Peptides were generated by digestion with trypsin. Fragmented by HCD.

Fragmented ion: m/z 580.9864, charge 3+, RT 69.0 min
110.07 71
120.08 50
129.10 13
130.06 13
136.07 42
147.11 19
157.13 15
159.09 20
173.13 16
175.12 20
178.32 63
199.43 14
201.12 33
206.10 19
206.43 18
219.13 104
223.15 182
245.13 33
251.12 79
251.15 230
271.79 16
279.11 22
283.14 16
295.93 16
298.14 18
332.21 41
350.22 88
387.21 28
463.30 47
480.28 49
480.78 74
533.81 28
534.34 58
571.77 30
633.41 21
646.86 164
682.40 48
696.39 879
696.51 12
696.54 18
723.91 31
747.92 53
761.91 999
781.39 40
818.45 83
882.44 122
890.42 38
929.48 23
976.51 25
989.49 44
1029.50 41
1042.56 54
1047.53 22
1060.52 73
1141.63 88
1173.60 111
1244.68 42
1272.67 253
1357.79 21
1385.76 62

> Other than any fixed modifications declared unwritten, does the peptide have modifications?
No, nothing to report.

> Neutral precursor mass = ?
Neutral mass = 3 × (m/z − 1.00728) = 1739.937 Da.

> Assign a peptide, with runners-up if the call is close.
HIVLAVNYRPEVMIS
ID confidence: 99%

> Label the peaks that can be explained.
imm. H 110.07, imm. Y 136.07, y2-H2O 201.12, y2 219.13, a2 223.15, int(MI) 245.13, b2 251.15, b3-H2O 332.21, b3 350.22, b4 463.30, b9(2+) 533.81, b5 534.34, b6 633.41, b11(2+) 646.86, b12(2+) 696.39, b13(2+) 761.91, b14(2+) 818.45

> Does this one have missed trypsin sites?
No.

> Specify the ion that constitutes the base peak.
Peak m/z 761.91 -> b13(2+): the first 13 residues (HIVLAVNYRPEVM), charge 2+.

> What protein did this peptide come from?
mannose-1-phosphate guanylyltransferase (Rt10032_c09g3960, A0A511KHU6, Rhodotorula toruloides), residues 189 to 203 (shared; other genes: 1).